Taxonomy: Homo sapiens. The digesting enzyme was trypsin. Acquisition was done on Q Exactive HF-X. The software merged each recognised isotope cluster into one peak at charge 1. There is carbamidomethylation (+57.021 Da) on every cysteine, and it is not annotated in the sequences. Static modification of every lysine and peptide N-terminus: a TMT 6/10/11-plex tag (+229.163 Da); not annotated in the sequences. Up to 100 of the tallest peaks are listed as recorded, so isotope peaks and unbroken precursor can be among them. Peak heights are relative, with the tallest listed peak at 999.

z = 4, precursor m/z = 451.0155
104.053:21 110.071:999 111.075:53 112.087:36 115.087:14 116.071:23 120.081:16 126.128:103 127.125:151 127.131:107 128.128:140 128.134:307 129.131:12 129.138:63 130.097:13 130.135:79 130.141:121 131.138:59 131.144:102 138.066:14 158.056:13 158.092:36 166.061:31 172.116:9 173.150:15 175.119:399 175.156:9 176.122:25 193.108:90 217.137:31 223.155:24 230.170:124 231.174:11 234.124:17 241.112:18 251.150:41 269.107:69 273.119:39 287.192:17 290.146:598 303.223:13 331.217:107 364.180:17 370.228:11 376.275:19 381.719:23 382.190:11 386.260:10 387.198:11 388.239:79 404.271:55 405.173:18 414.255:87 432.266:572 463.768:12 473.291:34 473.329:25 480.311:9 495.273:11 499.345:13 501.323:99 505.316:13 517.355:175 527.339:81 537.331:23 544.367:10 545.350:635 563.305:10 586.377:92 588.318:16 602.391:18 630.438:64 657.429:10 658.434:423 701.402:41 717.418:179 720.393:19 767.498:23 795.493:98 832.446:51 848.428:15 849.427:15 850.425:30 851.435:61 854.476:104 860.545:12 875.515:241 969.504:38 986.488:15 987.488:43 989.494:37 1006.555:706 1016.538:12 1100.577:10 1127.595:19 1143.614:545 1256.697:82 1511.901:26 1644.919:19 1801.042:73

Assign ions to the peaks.
y1+ +R 175.119, y2+ +D 290.146, y3+ +D 405.173, y4++ +K 381.719, y5+ +L 875.515, y6+ +M 1006.555, y7+ +H 1143.614, y8+ +L 1256.697, b1+ +T 331.217, b2+ +T 432.266, b3+ +L 545.350, b4+ +L 658.434, b5+ +H 795.493, b6++ +M 463.768, b9+ +LKD 1511.901, y1-NH3+ 158.092, y2-NH3+ 273.119, y7-H2O++ 563.305, b2-H2O+ 414.255, b3-H2O+ 527.339, a1+ 303.223, a2+ 404.271, a3+ 517.355, a4+ 630.438, a5+ 767.498, prec+ 1801.042, LH-CO internal 223.155, HM-CO internal 241.112, LH internal 251.150, HM internal 269.107, LHM internal 382.190, KD internal 473.291, LLHM internal 495.273, LKD internal 586.377, KDD internal 588.318, MLK internal 602.391, LKDD internal 701.402, MLKD internal 717.418, M immonium 104.053, H immonium 110.071, R-NH3 immonium 112.087, cleaved tag 230.170, reporter 126.128, reporter 127.125, reporter 127.131, reporter 128.128, reporter 128.134, reporter 129.131, reporter 129.138, reporter 130.135, reporter 130.141, reporter 131.138, reporter 131.144, H immonium 13C 111.075, y1+ 13C 176.122, cleaved tag 13C 231.174

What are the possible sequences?
TTLLHMLKDDR 0.99

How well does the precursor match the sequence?
Expected m/z 451.0156; deviation -0.2 ppm.

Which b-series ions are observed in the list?
b1, b2, b3, b4, b5, b6 and b9.